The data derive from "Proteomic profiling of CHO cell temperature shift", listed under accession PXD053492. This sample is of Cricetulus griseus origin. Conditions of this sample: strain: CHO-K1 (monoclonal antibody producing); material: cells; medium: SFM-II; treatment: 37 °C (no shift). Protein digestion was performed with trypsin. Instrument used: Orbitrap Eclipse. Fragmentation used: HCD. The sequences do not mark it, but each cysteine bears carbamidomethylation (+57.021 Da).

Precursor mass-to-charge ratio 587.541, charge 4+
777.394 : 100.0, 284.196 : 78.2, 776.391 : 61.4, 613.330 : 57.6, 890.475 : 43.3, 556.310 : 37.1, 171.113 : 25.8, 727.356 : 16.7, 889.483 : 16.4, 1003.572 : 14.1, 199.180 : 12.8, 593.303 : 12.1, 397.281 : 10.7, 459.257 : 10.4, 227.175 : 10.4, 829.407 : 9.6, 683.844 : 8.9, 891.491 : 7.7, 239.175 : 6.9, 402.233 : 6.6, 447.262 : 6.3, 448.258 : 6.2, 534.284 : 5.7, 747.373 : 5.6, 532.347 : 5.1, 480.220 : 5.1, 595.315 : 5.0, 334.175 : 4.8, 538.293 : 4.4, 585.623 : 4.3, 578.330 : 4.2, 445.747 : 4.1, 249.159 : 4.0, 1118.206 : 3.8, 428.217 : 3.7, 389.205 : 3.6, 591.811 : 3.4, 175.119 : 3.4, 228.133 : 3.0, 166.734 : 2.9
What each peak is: 727.36 [y13++]; 593.30 [b5]; 829.41 [y15++]; 683.84 [y12++]; 534.28 [y9++]; 747.37 [b7]; 480.22 [b4]; 585.62 [y16+++]; 175.12 [y1]
Top candidate: DHINLPGFSGQNPLRGPNEER - 90%
Mods: none
Neutral mass: 2346.135 Da
Residues the ladder does not order: D1-N4, G10-N12, P13-E20